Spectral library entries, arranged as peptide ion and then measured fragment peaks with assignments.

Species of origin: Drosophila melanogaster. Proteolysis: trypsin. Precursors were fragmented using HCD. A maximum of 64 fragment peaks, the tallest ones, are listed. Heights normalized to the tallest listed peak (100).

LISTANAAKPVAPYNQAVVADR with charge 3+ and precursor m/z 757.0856
110.072 9
120.082 6
129.103 29
136.076 20 [imm(Y)]
147.113 5
169.134 9 [internal PV-CO]
171.077 7
175.120 24 [y1]
186.088 10 [internal AN]
197.129 8 [internal PV]
199.181 100 [a2]
200.140 9 [internal AK]
201.124 6 [internal IS]
209.140 9
210.292 20
210.305 19
227.176 38 [b2]
233.129 13 [internal PY-CO]
237.135 19
242.114 7
257.125 12 [internal ANA]
261.124 8 [internal PY]
265.120 8
268.166 12 [internal PVA]
293.114 8
303.397 10
314.208 6 [b3]
355.198 8
361.185 11 [y3]
366.193 6
373.209 6 [internal ISTA]
375.168 8 [internal PYN]
384.204 6
396.263 10 [internal AKPV]
408.141 28
427.195 5
445.206 13
460.253 23 [y4]
467.300 6
481.208 6
493.231 7
498.232 6
499.215 5
503.225 7 [internal PYNQ]
516.244 9
559.322 29 [y5]
566.792 11 [y10++]
630.360 35 [y6]
652.377 5
717.374 50
741.392 6 [y7-NH3]
742.409 5 [b8]
764.920 5
872.461 24 [y8]
911.497 7
945.488 10
1022.038 11 [y20++]
1035.527 10 [y9]
1132.579 44 [y10]
1137.662 8 [b12]
1203.620 13 [y11]
1303.681 5
1399.737 68 [y13]
1527.828 5 [y14]
Conf.: confident, 99%

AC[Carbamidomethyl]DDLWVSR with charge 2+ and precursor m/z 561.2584
104.054 5
110.072 7
115.087 15
119.082 7
120.066 5
120.081 20
129.103 53
130.086 5
133.044 11 [imm(C(cam))]
136.076 28
143.118 14
147.114 8
157.098 9
159.092 11 [imm(W)]
159.114 13
166.054 5
171.114 10
171.150 9
175.090 6
175.120 21 [y1]
187.108 6
189.124 10
203.086 20
204.081 19 [a2]
207.114 38
209.789 9
209.801 29
215.049 27
230.114 15
232.076 25 [b2]
235.108 16
235.145 8
242.150 6
256.093 5
262.152 29 [y2]
274.123 92
276.066 10
288.206 32
303.408 8
331.144 8
344.145 5 [internal DDL]
345.196 32
357.252 7
361.220 32 [y3]
373.192 17 [internal WVS]
391.093 18 [internal C[Carbamidomethyl]DD]
451.302 5
462.131 7 [b4]
469.316 11
505.235 17
525.340 6
547.218 5
547.301 56 [y4]
633.329 6
652.417 58
660.385 43 [y5]
723.453 27
775.412 40 [y6]
789.420 15
851.550 10
860.433 6
872.428 5 [y7-H2O]
888.490 7
890.440 100 [y7]
Conf.: confident, 99%

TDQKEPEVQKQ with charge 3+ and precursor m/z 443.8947
101.072 15 [imm(Q)]
102.056 10 [imm(E)]
110.072 6
129.066 16 [y1-H2O]
129.103 100
130.050 18 [y1-NH3]
130.087 12
136.076 5
145.098 8
147.077 25 [y1]
147.113 23
158.093 6
169.134 7
171.077 31
175.120 24
183.149 9
189.088 24 [a2]
195.113 5
197.130 6
199.072 5 [b2-H2O]
210.080 34
210.933 88
217.083 20 [b2]
226.119 14
227.103 9
228.135 7
232.062 30
234.058 11
239.151 24
240.135 38
257.161 11 [y2-H2O]
258.146 13 [y2-NH3]
275.172 32 [y2]
303.389 14
303.410 7
351.168 7
369.178 8
385.221 10 [y3-H2O]
386.205 18 [y3-NH3]
389.993 6
393.691 27
394.193 29
400.221 6
403.231 11 [y3]
454.230 9 [internal PEVQ]
501.232 12 [internal DQKE]
502.300 16 [y4]
548.297 5 [y9-H2O++]
549.289 6
561.265 22
582.326 9 [internal PEVQK]
584.268 8 [b5-H2O]
595.272 6
602.280 6 [b5]
631.343 6 [y5]
672.301 9
689.326 24
711.372 5 [y6-NH3]
728.396 31 [y6]
774.440 10
786.378 15
787.377 15
822.416 5
1219.555 5
Conf.: confident, 99%

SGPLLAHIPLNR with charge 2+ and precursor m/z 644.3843
101.072 10
102.056 13
104.054 12
110.072 100 [imm(H)]
120.082 24
129.103 69
130.087 25
136.076 30
147.113 32
175.120 31 [y1]
181.109 40
183.150 14
185.165 15
199.181 11
201.089 8
201.125 12
203.122 10
204.134 9
209.104 100
210.026 35
210.080 24
211.145 10
213.160 15
215.140 11
216.135 10
217.138 11
227.175 10
234.146 30
242.114 30 [b3]
242.151 10
288.204 19
303.394 49
303.415 9
304.178 42
322.189 33 [internal LAH]
327.204 27 [a4]
347.230 11
355.199 25 [b4]
394.125 9
435.273 31 [internal LLAH]
462.257 17
468.285 11 [b5]
482.273 9 [y4-NH3]
499.300 65 [y4]
548.358 22
577.281 9
601.308 38
612.385 24 [y5]
648.384 10 [a7]
674.541 12
676.381 12 [b7]
693.327 14
740.349 19
749.444 62 [y6]
789.466 10 [b8]
792.393 14
816.488 9
820.483 67 [y7]
853.433 26
933.569 30 [y8]
941.476 15
966.518 19
1079.608 36
1150.638 18
Conf.: confident, 99%